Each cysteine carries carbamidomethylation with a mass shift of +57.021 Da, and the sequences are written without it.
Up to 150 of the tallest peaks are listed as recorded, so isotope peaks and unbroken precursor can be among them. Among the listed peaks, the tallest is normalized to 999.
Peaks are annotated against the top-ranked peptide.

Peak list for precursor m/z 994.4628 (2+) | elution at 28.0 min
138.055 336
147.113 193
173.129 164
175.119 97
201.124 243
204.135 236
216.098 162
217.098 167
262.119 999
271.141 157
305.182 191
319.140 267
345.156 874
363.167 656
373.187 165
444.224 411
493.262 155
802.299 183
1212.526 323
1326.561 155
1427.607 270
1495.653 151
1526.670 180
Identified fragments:
  147.113 y1
  173.129 internal TV-CO
  201.124 internal TV
  204.135 y2
  216.098 internal NT
  262.119 b2
  305.182 y3
  345.156 b3-H2O
  363.167 b3
  444.224 b4-H2O
  493.262 y5
  1212.526 y11
  1326.561 y12
  1427.607 y13
  1495.653 b13
  1526.670 y14
Likeliest peptide: FNTVVTNPQGHYDTSTGK, carrying a sodium ion in place of a proton (+21.982 Da) at an undetermined site
Match probability: 0.90

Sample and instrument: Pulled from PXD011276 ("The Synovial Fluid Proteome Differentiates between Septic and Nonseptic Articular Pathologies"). The sample was obtained from Equus caballus. Sample details: material: synovial fluid; health: osteochondrosis; extract: ProteoMiner low-abundance protein enrichment, on-bead tryptic digest. Digested with trypsin. The instrument in this experiment was Q Exactive.